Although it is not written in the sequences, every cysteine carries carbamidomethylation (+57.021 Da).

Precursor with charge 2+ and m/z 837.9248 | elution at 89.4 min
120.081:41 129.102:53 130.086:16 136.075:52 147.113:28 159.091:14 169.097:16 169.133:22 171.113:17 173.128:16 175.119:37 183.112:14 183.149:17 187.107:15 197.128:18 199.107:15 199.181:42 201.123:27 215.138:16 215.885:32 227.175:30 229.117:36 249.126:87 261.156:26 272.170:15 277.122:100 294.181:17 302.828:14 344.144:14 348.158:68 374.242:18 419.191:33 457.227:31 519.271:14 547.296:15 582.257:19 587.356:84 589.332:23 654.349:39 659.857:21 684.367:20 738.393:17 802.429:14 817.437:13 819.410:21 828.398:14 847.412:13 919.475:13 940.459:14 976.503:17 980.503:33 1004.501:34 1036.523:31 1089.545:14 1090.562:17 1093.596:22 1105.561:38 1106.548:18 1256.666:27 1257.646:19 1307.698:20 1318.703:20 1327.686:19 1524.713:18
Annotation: 136.075 [imm Y]; 249.126 [a2]; 261.156 [y2]; 277.122 [b2]; 348.158 [b3]; 374.242 [y3]; 419.191 [b4]; 547.296 [y9(2+)]; 582.257 [b5]; 589.332 [y5]; 817.437 [y7]; 980.503 [y8]; 1093.596 [y9]; 1256.666 [y10]; 1327.686 [y11]
Candidate sequences:
1. M[Dioxidation]LAAYLYEVSQLKN (85%)
2. anything else (15%)
Molecular formula: C75H119N17O24S | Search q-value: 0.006 | Organism: Mus musculus | Observed mass: 1673.835 Da

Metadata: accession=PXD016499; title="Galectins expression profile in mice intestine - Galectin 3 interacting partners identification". Source organism: Mus musculus. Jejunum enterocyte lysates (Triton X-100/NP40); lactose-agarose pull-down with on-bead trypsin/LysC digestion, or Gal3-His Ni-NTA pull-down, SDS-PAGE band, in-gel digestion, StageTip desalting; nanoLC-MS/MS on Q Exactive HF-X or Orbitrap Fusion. Experimental condition: strain: C57BL/6; material: jejunum enterocytes. The digest was prepared with trypsin. These are HCD spectra.